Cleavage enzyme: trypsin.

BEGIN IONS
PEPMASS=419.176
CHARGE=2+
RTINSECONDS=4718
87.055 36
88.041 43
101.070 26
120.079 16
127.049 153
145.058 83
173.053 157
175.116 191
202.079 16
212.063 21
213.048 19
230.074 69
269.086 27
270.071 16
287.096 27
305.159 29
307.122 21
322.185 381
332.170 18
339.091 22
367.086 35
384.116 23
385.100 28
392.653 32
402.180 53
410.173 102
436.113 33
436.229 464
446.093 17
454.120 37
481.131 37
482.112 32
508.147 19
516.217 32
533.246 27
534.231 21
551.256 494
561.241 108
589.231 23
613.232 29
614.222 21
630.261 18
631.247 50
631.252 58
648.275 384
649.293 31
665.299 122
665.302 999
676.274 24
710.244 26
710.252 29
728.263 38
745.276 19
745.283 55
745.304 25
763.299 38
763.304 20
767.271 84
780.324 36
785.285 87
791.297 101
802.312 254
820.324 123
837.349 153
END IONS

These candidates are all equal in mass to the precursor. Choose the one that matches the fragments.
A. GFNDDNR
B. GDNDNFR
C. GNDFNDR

GDNDNFR, labeled B. Matching b and y ions: 2 for A, 8 for B and 4 for C.

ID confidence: 0.99
Fragment matches: 87.06 -> immonium N, 120.08 -> immonium F, 145.06 -> a2, 173.05 -> b2, 175.12 -> y1, 230.07 -> int. DN, 269.09 -> b3-H2O, 270.07 -> b3-NH3, 287.10 -> b3, 305.16 -> y2-NH3, 322.19 -> y2, 384.12 -> b4-H2O, 385.10 -> b4-NH3, 410.17 -> precursor-H2O++, 436.23 -> y3, 533.25 -> y4-H2O, 534.23 -> y4-NH3, 551.26 -> y4, 648.28 -> y5-NH3, 665.30 -> y5, 763.30 -> y6-NH3, 780.32 -> y6, 837.35 -> precursor